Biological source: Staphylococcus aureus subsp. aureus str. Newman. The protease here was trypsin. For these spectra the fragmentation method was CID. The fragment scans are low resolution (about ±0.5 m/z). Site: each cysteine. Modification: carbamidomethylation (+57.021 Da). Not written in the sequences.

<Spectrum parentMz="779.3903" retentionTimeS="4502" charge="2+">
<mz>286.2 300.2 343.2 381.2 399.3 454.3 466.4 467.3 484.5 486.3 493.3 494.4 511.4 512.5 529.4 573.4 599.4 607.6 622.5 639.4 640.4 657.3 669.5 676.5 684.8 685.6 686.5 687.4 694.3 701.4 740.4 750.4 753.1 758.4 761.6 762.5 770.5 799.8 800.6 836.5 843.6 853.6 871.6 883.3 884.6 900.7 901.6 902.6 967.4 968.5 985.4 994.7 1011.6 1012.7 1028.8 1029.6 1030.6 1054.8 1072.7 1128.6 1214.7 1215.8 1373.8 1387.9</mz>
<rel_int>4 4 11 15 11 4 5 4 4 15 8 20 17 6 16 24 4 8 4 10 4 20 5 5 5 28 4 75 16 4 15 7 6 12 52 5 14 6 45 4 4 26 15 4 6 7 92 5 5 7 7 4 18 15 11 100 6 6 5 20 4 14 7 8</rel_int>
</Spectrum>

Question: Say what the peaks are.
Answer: y2 at 300.2, b4 at 343.2, y3-18 at 381.2, y3 at 399.3, y4 at 486.3, b6-18 at 511.4, b6-18 13C at 512.5, b6 at 529.4, y5 at 573.4, b7-18 at 639.4, b7 at 657.3, y6-18 at 669.5, y13-18(2+) at 685.6, y6 at 687.4, y13(2+) at 694.3, b8-18 at 740.4, b8 at 758.4, parent-18(2+) at 770.5, y7 at 800.6, a9 at 843.6, b9-18 at 853.6, b9 at 871.6, y8-17 at 884.6, y8 at 901.6, y8 13C at 902.6, b10-17 at 968.5, y9-18 at 1011.6, y9 at 1029.6, y9 13C at 1030.6, b11 at 1072.7, y10 at 1128.6, y11 at 1215.8, b14 at 1373.8, y13 at 1387.9

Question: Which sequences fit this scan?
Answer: GIGDSVQTLNSSVDR[Label:13C(6)15N(4)], 0.99

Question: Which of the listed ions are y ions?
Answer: y2, y3, y4, y5, y6, y7, y8, y9, y10, y11 and y13.

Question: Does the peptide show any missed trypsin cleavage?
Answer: None.

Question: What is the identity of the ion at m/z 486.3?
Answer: Identity of m/z 486.3: y4 - the last 4 residues (SVDR), charge 1+.

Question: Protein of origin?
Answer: UPF0478 protein SAV1739 (SAV1739, Q99TC5), residues 85 to 99.